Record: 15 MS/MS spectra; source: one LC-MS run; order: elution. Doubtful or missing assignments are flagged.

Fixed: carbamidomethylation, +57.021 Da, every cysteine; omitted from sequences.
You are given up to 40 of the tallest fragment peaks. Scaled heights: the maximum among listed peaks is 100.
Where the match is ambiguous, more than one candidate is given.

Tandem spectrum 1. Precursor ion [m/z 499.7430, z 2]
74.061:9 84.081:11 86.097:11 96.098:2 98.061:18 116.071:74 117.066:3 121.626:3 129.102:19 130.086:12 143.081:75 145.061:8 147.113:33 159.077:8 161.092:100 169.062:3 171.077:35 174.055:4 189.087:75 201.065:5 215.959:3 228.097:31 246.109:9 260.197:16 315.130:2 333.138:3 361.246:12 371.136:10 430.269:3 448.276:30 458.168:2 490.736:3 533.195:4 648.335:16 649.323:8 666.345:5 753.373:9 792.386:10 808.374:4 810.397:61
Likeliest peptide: STGSW[Dioxidation]STLK (very likely, 90%)
Error: -0.2 ppm
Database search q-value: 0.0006
Labelled peaks: imm T at 74.06, imm K-NH3 at 84.08, imm L/I at 86.10, GS-CO internal at 117.07, y(1)-H2O at 129.10, y(1)-NH3 at 130.09, GS internal at 145.06, y(1) at 147.11, TG internal at 159.08, a(2) at 161.09, b(2)-H2O at 171.08, b(2) at 189.09, b(3)-H2O at 228.10, b(3) at 246.11, y(2) at 260.20, b(4)-H2O at 315.13, b(4) at 333.14, y(3) at 361.25, y(4)-H2O at 430.27, y(4) at 448.28, prec-H2O^2+ at 490.74, b(5)-H2O at 533.20, y(5)-H2O at 648.34, y(5)-NH3 at 649.32, y(5) at 666.35, y(6) at 753.37, y(7)-H2O at 792.39, y(7) at 810.40

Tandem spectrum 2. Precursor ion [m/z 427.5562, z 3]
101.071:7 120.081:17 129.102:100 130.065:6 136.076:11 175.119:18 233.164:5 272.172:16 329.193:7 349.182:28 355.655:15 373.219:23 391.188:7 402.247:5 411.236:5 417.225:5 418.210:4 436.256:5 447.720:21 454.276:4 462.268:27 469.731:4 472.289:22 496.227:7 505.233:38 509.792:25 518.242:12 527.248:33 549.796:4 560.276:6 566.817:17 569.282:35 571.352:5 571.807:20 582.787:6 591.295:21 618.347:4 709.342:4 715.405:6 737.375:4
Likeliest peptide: VKDISEVVTPR and a calcium ion in place of two protons (+37.947 Da), position not fixed by the fragments (very likely, 90%)
Labelled peaks: y(1) at 175.12, y(2) at 272.17, b(6)^2+ at 355.66, y(3) at 373.22, y(4)-H2O at 454.28, y(8)^2+ at 469.73, y(4) at 472.29, y(9)-H2O^2+ at 518.24, y(9)^2+ at 527.25, y(5) at 571.35, y(10)-NH3^2+ at 582.79, y(10)^2+ at 591.30

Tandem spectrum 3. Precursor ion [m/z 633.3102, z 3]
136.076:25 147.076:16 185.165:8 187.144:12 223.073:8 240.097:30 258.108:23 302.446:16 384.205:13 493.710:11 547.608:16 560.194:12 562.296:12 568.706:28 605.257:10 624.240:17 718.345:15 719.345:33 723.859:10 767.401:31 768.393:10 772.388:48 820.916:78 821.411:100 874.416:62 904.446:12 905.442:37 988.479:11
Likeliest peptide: EQPPSLTRN[Deamidated]GPLSCGQR (long shot, 35%)
Labelled peaks: b(2)-H2O at 240.10, b(2) at 258.11, y(15)^3+ at 547.61, y(13)^2+ at 723.86, y(14)^2+ at 772.39, y(15)^2+ at 820.92, y(15)^2+ M+1 at 821.41, y(8) at 874.42

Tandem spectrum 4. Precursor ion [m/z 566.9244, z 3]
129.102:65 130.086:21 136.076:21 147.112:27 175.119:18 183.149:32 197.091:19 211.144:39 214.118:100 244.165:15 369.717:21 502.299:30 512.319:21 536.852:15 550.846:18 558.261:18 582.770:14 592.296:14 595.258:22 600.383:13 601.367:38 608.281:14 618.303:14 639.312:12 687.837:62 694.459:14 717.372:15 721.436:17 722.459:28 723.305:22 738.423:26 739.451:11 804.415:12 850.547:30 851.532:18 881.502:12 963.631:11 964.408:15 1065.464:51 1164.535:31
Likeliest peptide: DWHGVPGQVDAAM[Dioxidation]AGR (toss-up, 40%)
Labelled peaks: y(1) at 175.12, b(5) at 595.26, y(6) at 608.28, y(7) at 723.31

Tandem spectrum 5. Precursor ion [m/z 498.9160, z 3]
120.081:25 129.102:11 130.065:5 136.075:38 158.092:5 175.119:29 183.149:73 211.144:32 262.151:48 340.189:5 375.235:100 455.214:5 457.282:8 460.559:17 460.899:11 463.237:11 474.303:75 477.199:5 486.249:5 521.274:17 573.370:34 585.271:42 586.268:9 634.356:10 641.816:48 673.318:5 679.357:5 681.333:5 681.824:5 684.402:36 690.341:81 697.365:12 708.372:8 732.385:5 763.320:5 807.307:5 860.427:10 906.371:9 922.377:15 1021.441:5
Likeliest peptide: IPIEDGSGEVVLSR + an aluminium ion in place of three protons (+23.958 Da) (site open) (very likely, 90%)
Labelled peaks: y(1)-NH3 at 158.09, y(1) at 175.12, a(2) at 183.15, b(2) at 211.14, y(2) at 262.15, y(3) at 375.24, y(4)-NH3 at 457.28, y(4) at 474.30, y(5) at 573.37, y(11)^2+ at 586.27, y(6)-H2O at 684.40, b(9) at 922.38, b(10) at 1021.44

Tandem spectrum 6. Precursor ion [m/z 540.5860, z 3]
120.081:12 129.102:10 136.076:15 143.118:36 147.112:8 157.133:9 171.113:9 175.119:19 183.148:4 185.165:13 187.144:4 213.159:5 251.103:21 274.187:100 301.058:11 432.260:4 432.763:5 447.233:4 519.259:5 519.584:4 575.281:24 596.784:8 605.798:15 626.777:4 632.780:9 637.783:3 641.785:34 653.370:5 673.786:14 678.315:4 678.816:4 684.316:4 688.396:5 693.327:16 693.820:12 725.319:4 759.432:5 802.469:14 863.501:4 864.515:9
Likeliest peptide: unidentified

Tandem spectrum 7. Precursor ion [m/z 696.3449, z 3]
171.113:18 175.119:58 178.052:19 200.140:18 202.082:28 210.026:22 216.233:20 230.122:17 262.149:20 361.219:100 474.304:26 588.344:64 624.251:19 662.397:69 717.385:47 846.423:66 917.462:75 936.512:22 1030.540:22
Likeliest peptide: DHNFFVFLEYGQDLSVR isolated at M+1 (toss-up, 50%)
Labelled peaks: y(1) at 175.12, y(3) at 361.22, y(4) at 474.30, y(6) at 717.39, y(15)^2+ at 917.46

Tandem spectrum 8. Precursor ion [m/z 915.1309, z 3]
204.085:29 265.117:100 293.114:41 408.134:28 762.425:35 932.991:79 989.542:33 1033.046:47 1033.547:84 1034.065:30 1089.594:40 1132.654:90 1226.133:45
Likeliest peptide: YEDGTLSLTSTSDLQSGIIKN[Deamidated]TASLK (likely, 80%)
Labelled peaks: a(2) at 265.12, b(2) at 293.11, b(3) at 408.13, y(7) at 762.43, y(18)^2+ at 932.99, y(19)^2+ at 989.54, y(20)^2+ at 1033.05, y(20)^2+ M+1 at 1033.55, y(21)^2+ at 1089.59, y(11) at 1132.65, y(24)^2+ at 1226.13

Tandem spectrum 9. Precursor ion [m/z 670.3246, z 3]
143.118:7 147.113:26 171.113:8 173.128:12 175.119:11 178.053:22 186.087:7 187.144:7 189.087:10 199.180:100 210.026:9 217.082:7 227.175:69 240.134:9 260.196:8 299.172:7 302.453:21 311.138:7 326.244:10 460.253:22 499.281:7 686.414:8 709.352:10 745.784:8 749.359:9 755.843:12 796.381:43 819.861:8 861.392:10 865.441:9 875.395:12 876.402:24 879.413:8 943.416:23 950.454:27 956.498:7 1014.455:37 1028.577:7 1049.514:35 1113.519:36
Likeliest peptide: KEAGIPEFYDYDVALIK and a calcium ion in place of two protons (+37.947 Da), position not fixed by the fragments (toss-up, 40%)
Labelled peaks: y(1) at 147.11, y(3)^2+ at 187.14, b(2)-H2O at 240.13, y(2) at 260.20, b(5) at 499.28, y(12)^2+ at 755.84, b(15)^2+ at 875.40, y(15)^2+ at 876.40

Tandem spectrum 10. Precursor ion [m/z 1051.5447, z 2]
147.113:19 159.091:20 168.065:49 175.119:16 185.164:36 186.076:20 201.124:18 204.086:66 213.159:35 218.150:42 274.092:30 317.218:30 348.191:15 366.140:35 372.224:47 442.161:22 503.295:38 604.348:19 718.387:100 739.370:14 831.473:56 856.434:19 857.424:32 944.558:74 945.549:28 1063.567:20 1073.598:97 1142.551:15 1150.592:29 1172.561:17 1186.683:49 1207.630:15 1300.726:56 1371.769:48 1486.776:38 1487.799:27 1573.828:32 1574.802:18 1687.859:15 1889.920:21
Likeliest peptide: VLSN[Deamidated]NSDANLELINTWVAK (very likely, 85%) / VLSNN[Deamidated]SDANLELINTWVAK (long shot, 10%)
Positional isomers that this scan does not fully resolve.
Error: +2.7 ppm
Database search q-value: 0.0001
Labelled peaks, assuming the first: y(1) at 147.11, imm W at 159.09, a(2) at 185.16, y(2)-NH3 at 201.12, b(2) at 213.16, y(2) at 218.15, y(3) at 317.22, y(4) at 503.30, y(5) at 604.35, y(6) at 718.39, y(7) at 831.47, y(8) at 944.56, y(9) at 1073.60, y(10) at 1186.68, y(11) at 1300.73, y(12) at 1371.77, y(13) at 1486.78, y(14) at 1573.83, y(15) at 1687.86, y(17) at 1889.92

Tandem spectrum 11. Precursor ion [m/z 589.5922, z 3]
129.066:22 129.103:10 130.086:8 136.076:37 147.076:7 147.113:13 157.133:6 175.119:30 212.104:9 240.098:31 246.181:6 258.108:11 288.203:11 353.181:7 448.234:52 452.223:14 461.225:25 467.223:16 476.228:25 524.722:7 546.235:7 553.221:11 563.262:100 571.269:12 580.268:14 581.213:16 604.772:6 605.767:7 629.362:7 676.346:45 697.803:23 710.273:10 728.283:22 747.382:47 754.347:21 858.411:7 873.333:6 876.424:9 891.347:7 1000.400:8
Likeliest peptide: EQLGEFYEALDCLR plus an aluminium ion in place of three protons (+23.958 Da), site not determined (very likely, 90%)
Labelled peaks: imm Y at 136.08, y(1) at 175.12, b(2)-H2O at 240.10, b(2) at 258.11, y(2) at 288.20, b(3)-H2O at 353.18, y(3) at 448.23, y(4)-NH3 at 546.24, a(5) at 553.22, y(4) at 563.26, b(5) at 581.21, y(5) at 676.35, b(6)-H2O at 710.27, b(6) at 728.28, y(6) at 747.38, y(7)-H2O at 858.41, b(7)-H2O at 873.33, y(7) at 876.42, b(7) at 891.35

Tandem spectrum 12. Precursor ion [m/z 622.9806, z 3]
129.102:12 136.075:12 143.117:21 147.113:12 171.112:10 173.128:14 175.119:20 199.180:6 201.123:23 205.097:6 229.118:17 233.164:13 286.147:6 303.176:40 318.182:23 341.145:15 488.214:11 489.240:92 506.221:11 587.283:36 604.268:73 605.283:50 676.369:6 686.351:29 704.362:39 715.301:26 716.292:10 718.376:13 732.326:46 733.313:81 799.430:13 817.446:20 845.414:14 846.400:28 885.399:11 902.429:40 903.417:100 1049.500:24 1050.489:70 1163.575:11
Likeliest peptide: VEGTAFVIFGIQ[Deamidated]DGEQR (very likely, 90%)
Error: +2.2 ppm
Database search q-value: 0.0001
Labelled peaks: GI-CO internal at 143.12, GI internal at 171.11, y(1) at 175.12, a(2) at 201.12, FG internal at 205.10, b(2) at 229.12, y(2)-NH3 at 286.15, y(2) at 303.18, AFV internal at 318.18, y(4) at 489.24, b(6)-H2O at 587.28, y(5) at 604.27, a(7) at 676.37, b(7)-H2O at 686.35, b(7) at 704.36, y(6)-H2O at 715.30, y(6)-NH3 at 716.29, y(6) at 733.31, b(8)-H2O at 799.43, b(8) at 817.45, y(7) at 846.40, y(8)-H2O at 885.40, y(8) at 903.42, y(9) at 1050.49, y(10) at 1163.58

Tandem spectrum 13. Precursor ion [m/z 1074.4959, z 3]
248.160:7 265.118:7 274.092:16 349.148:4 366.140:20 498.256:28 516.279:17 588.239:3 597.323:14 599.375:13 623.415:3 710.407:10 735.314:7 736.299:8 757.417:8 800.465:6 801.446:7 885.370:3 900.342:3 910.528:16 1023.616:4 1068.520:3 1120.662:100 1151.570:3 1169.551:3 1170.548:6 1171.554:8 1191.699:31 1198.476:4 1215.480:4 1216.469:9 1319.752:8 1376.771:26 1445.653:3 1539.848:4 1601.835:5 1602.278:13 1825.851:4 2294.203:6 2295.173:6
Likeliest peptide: EYANQFM[Oxidation]WEYSTN[Deamidated]YGQAPLSLLVSYTK isolated at M+1 (likely, 70%)
Labelled peaks: y(2) at 248.16, a(2) at 265.12, YAN internal at 349.15, y(4) at 498.26, b(5)-H2O at 588.24, y(5) at 597.32, PLSLLV internal at 623.42, y(6) at 710.41, b(6)-H2O at 735.31, b(6)-NH3 at 736.30, b(7) at 900.34, y(8) at 910.53, y(9) at 1023.62, y(10) at 1120.66, y(11) at 1191.70, b(9) at 1215.48, y(12) at 1319.75, y(13) at 1376.77, y(14) at 1539.85

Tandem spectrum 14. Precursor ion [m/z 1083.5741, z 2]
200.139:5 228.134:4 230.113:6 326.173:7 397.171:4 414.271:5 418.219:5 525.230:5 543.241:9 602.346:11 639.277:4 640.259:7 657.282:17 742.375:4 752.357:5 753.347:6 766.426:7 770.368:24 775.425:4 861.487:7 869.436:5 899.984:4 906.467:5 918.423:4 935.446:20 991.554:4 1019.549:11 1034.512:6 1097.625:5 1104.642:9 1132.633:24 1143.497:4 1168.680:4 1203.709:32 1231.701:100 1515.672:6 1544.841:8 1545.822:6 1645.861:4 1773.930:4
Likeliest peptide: FNRPFLMIIVPTDTQNIF (near certain, 99%)
Error: -0.3 ppm
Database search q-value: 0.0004
Labelled peaks: NI-CO internal at 200.14, NI internal at 228.13, TQ internal at 230.11, b(3) at 418.22, PTDTQ internal at 543.24, PTDTQN internal at 657.28, b(6) at 775.43, b(7) at 906.47, y(8)-NH3 at 918.42, y(8) at 935.45, a(8) at 991.55, b(8) at 1019.55, y(9) at 1034.51, a(9) at 1104.64, b(9) at 1132.63, a(10) at 1203.71, b(10) at 1231.70, b(13) at 1544.84, b(15) at 1773.93

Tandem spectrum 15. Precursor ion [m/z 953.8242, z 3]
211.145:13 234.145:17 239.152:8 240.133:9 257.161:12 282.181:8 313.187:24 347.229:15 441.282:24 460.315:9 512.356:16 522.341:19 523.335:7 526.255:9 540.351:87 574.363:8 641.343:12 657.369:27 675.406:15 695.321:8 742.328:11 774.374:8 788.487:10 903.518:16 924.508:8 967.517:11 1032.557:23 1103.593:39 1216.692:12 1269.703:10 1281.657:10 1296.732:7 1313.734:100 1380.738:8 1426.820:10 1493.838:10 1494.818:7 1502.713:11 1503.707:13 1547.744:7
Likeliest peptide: ANKILIADTQMKVSGLDEGLMYEYR isolated at M+1 (long shot, 15%) / LQRTSSYSTDGLGLGGESLEKSGYLLK (long shot, 10%)
The fragments do not clearly separate these candidates.
Labelled peaks, assuming the first: a(5) at 512.36, b(5)-H2O at 522.34, b(5) at 540.35, b(13) at 1426.82

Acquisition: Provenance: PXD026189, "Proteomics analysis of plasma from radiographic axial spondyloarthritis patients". Taxon: Homo sapiens. Experimental condition: material: depleted plasma; time: baseline; treatment: none (pre-treatment); clinical group: axial spondyloarthritis, non-responder. The digestion used trypsin. MS/MS acquired on Q Exactive HF.